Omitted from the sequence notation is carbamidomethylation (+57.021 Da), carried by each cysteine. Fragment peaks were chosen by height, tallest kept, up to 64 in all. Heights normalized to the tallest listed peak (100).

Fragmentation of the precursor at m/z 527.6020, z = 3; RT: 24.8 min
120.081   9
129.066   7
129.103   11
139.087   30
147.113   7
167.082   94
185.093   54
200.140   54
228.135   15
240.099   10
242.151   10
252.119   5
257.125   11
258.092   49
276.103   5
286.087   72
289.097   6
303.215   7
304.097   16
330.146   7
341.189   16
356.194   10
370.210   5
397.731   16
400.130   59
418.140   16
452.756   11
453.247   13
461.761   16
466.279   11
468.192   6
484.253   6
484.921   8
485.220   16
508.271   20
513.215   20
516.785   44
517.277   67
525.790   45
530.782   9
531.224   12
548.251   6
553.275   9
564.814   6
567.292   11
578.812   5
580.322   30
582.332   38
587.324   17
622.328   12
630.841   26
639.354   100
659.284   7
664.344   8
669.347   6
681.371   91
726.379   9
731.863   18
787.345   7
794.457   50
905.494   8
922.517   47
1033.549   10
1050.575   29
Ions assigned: y1 = 147.113; y2 = 303.215; y3 = 466.279; y4 = 580.322; y5 = 681.371; y5²⁺ = 341.189; y6 = 794.457; y6²⁺ = 397.731; y7 = 922.517; y7²⁺ = 461.761; y8 = 1050.575; y8²⁺ = 525.790; y9²⁺ = 582.332; y10²⁺ = 639.354; b2 = 304.097; b3 = 418.140; b4 = 531.224; b5 = 659.284; b6 = 787.345; y1-H2O = 129.103; y5-NH3 = 664.344; y7-NH3 = 905.494; y7-H2O²⁺ = 452.756; y7-NH3²⁺ = 453.247; y8-NH3 = 1033.549; y8-H2O²⁺ = 516.785; y8-NH3²⁺ = 517.277; y10-NH3²⁺ = 630.841; b2-H2O = 286.087; b3-H2O = 400.130; b4-H2O = 513.215; a2 = 276.103; int NI-CO = 200.140; int NI = 228.135; int IQ = 242.151; int QQ = 257.125; int NIQ = 356.194; int IQQ = 370.210; int NIQQ = 484.253
Peptide: (carb)-EMNIQQLTNYRK (0.99)
Mods: carbamylation on the N-terminus; Calculated monoisotopic mass: 1579.7777 Da; Error: +4.1 ppm; Explained intensity: 71%; Bonds covered: 10 of 11; Measured neutral mass: 1579.784 Da; Order taken from the database: E1-M2

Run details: Organism of origin: Homo sapiens. Recorded for this sample: clinical group: histologically normal; time: fetal; material: testis; extract: SDS-PAGE gel protein fractionation; method: gel fractionation, LTQ Orbitrap Velos; fraction: 18. The protease here was trypsin. MS2 fragmentation method: HCD.